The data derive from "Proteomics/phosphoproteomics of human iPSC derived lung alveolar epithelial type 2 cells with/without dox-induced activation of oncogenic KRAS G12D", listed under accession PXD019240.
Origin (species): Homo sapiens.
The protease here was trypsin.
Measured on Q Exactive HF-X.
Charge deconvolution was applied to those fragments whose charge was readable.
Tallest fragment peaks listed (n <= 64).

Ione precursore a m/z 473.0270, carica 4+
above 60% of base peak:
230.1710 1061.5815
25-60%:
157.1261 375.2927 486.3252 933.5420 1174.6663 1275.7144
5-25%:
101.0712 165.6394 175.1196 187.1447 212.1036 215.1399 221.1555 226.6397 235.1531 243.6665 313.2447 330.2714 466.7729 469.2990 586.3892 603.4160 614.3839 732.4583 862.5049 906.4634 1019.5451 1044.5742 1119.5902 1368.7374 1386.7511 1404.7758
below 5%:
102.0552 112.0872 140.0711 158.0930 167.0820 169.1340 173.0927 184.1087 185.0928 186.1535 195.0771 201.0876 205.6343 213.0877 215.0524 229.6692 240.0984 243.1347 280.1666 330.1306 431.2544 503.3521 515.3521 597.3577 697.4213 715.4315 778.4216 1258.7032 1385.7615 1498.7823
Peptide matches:
- [+229.1629]-KQQTLEAEEAK[+229.1629]R (65%)
- K[+229.1629]QQTLEAEEAK[+229.1629]R (35%)
From protein: Drebrin (DBN1, Q16643) | Residues: 238-249 | Precursor neutral mass: 1888.079 Da
Peak labels for the first candidate: [(175.1196, "y1+"), (603.4160, "y3+"), (732.4583, "y4+"), (431.2544, "y5++"), (466.7729, "y6++"), (1061.5815, "y7+"), (1174.6663, "y8+"), (1275.7144, "y9+"), (486.3252, "b2+"), (243.6665, "b2++"), (614.3839, "b3+"), (715.4315, "b4+"), (158.0930, "y1-NH3+"), (515.3521, "y2-NH3+"), (1385.7615, "y10-H2O+"), (1386.7511, "y10-NH3+"), (469.2990, "b2-NH3+"), (235.1531, "b2-NH3++"), (597.3577, "b3-NH3+"), (697.4213, "b4-H2O+"), (330.2714, "a1+"), (586.3892, "a3+"), (173.0927, "internal-EA-CO"), (187.1447, "internal-TL-CO"), (201.0876, "internal-EA"), (215.1399, "internal-TL"), (243.1347, "internal-LE"), (330.1306, "internal-EAE"), (101.0712, "immonium Q"), (102.0552, "immonium E"), (112.0872, "immonium R-NH3"), (230.1710, "tag ion")]